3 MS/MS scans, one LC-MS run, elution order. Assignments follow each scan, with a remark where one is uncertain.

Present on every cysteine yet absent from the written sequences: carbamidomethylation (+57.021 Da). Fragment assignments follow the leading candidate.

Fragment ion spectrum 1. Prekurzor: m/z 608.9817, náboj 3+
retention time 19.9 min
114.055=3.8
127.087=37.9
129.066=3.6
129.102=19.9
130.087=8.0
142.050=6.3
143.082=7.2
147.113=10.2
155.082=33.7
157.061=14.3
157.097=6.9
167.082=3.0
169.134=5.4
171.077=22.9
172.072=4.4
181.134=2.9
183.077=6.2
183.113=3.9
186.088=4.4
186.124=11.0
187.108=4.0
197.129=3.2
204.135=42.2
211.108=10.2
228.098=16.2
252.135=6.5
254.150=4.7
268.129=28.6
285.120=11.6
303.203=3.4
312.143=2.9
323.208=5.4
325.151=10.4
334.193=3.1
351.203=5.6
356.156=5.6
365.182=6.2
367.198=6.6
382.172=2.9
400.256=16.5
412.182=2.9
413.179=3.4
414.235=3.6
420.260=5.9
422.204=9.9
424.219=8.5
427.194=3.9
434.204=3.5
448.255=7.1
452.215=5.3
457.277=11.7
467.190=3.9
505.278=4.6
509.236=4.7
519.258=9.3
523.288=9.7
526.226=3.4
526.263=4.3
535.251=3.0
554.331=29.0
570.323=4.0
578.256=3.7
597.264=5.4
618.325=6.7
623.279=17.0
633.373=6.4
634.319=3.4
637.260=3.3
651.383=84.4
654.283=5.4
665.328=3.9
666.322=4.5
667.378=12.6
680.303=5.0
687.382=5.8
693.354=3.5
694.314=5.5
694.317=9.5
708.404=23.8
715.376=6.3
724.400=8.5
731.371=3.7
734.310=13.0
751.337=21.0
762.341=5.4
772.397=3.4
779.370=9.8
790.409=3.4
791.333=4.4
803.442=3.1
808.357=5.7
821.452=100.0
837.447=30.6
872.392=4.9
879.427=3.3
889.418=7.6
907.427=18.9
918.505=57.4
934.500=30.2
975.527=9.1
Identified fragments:
| m/z | ion |
|---|---|
| 147.11 | y1 |
| 204.14 | y2 |
| 303.20 | y3 |
| 400.26 | y4 |
| 457.28 | y5 |
| 554.33 | y6 |
| 651.38 | y7 |
| 708.40 | y8 |
| 821.45 | y9 |
| 918.51 | y10 |
| 975.53 | y11 |
| 157.10 | b2 |
| 254.15 | b3 |
| 367.20 | b4 |
| 424.22 | b5 |
| 665.33 | b8 |
| 779.37 | b9 |
| 907.43 | b11 |
| 130.09 | y1-NH3 |
| 186.12 | y2-H2O |
| 187.11 | y2-NH3 |
| 762.34 | b9-NH3 |
| 889.42 | b11-H2O |
| 129.10 | a2 |
| 879.43 | a11 |
| 127.09 | int. GP-CO |
| 129.07 | int. AG |
| 143.08 | int. P(+15.99)G-CO |
| 155.08 | int. GP |
| 169.13 | int. PV-CO |
| 171.08 | int. P(+15.99)G |
| 172.07 | int. GN |
| 183.11 | int. PP(+15.99)-CO |
| 186.09 | int. NA |
| 197.13 | int. PV |
| 211.11 | int. PP(+15.99) |
| 252.14 | int. GPP |
| 268.13 | int. GPP(+15.99) |
| 325.15 | int. GPP(+15.99)G |
| 351.20 | int. PGPV |
| 356.16 | int. PSGN |
| 365.18 | int. PP(+15.99)GP |
| 412.18 | int. P(+15.99)GPSG |
| 422.20 | int. P(+15.99)GPPG |
| 427.19 | int. PSGNA |
| 448.26 | int. PPGPV |
| 452.22 | int. PP(+15.99)GPS |
| 505.28 | int. PPGPVG |
| 509.24 | int. PP(+15.99)GPSG |
| 519.26 | int. PP(+15.99)GPPG |
| 526.23 | int. P(+15.99)GPSGN |
Sequences that fit: {"VGPP(+15.99)GPSGNAGPP(+15.99)GPPGPVGK": "70%", "none of these": "30%"}

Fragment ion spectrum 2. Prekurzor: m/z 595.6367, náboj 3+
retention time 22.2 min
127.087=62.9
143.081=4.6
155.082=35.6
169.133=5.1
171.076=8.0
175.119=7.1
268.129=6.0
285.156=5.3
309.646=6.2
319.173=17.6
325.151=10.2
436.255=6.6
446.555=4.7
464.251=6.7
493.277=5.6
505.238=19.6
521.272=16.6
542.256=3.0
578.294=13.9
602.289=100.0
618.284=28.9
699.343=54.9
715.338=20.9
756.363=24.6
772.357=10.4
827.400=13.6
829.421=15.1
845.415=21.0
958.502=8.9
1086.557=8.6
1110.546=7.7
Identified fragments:
| m/z | ion |
|---|---|
| 175.12 | y1 |
| 319.17 | y3 |
| 505.24 | y5 |
| 602.29 | y6 |
| 699.34 | y7 |
| 756.36 | y8 |
| 827.40 | y9 |
| 1110.55 | y12 |
| 155.08 | b2 |
| 268.13 | b3 |
| 325.15 | b4 |
| 521.27 | b6 |
| 578.29 | b7 |
| 845.42 | b10 |
| 958.50 | b11 |
| 1086.56 | b13 |
| 127.09 | a2 |
| 493.28 | a6 |
| 143.08 | int. P(+15.99)G-CO |
| 171.08 | int. P(+15.99)G |
| 464.25 | int. PP(+15.99)GPV |
Sequences that fit: {"GPP(+15.99)GPVGPP(+15.99)GLAGPPGESGR": "65%", "none of these": "35%"}

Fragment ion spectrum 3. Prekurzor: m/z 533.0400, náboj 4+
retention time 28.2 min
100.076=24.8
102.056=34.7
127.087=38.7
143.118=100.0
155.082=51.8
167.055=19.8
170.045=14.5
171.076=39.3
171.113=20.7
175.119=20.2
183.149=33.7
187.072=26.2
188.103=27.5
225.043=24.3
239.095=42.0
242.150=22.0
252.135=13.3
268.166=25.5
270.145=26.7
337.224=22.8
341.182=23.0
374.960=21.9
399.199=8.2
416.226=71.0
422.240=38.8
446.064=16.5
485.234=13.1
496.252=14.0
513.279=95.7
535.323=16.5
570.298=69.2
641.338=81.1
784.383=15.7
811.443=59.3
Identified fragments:
| m/z | ion |
|---|---|
| 175.12 | y1 |
| 416.23 | y4 |
| 513.28 | y5 |
| 570.30 | y6 |
| 641.34 | y7 |
| 811.44 | y9 |
| 171.11 | b2 |
| 341.18 | b4 |
| 399.20 | y4-NH3 |
| 496.25 | y5-NH3 |
| 422.24 | b5-H2O |
| 143.12 | a2 |
| 127.09 | int. PG-CO |
| 155.08 | int. PG |
| 171.08 | int. P(+15.99)G |
| 187.07 | int. GE |
| 242.15 | int. GIA |
| 252.14 | int. PGP |
| 268.17 | int. GPL |
| 270.15 | int. P(+15.99)GV |
| 485.23 | int. P(+15.99)GVAGS |
| 535.32 | int. PGPLGI |
| 102.06 | imm E |
Sequences that fit: {"GLP(+15.99)GVAGSLGEPGPLGIAGPP(+15.99)GAR": "35%", "none of these": "65%"}

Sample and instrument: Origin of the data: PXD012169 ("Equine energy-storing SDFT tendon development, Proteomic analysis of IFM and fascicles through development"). The biological source of the sample is Equus caballus. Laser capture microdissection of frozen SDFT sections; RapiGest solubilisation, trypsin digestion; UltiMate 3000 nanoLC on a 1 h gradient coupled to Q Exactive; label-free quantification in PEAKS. Recorded for this sample: material: superficial digital flexor tendon fascicles; time: 0 days (not weight-bearing). Proteins were subjected to digestion with trypsin. Measured on Q Exactive.